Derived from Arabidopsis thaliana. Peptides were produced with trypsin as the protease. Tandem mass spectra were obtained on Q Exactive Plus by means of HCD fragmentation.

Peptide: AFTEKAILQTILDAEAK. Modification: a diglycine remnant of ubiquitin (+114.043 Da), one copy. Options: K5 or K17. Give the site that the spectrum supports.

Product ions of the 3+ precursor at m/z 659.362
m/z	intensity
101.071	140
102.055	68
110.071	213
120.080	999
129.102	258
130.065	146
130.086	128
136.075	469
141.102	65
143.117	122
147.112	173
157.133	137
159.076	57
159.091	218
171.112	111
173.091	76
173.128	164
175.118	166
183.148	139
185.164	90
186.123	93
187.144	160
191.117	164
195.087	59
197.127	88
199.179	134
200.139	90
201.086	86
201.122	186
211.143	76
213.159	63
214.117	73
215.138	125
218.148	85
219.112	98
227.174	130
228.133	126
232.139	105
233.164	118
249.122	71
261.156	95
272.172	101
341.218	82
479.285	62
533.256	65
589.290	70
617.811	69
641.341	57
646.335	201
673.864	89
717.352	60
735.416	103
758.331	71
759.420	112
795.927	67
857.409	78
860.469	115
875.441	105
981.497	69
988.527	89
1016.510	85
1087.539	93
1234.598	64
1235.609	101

The modification is located at K5, i.e. AFTEK[GG]AILQTILDAEAK. Looking at y1 at 147.112, y6 at 646.335 and y8 at 860.469, the match is with K5, not with K17.

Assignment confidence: 0.99
Fragment matches:
| m/z | ion |
|---|---|
| 101.071 | Q immonium |
| 102.055 | E immonium |
| 120.080 | F immonium |
| 129.102 | y1-H2O |
| 130.086 | y1-NH3 |
| 147.112 | y1 |
| 191.117 | a2 |
| 200.139 | y2-H2O |
| 201.122 | y2-NH3 |
| 218.148 | y2 |
| 219.112 | b2 |
| 533.256 | y5 |
| 646.335 | y6 |
| 759.420 | y7 |
| 860.469 | y8 |
| 988.527 | precursor++ |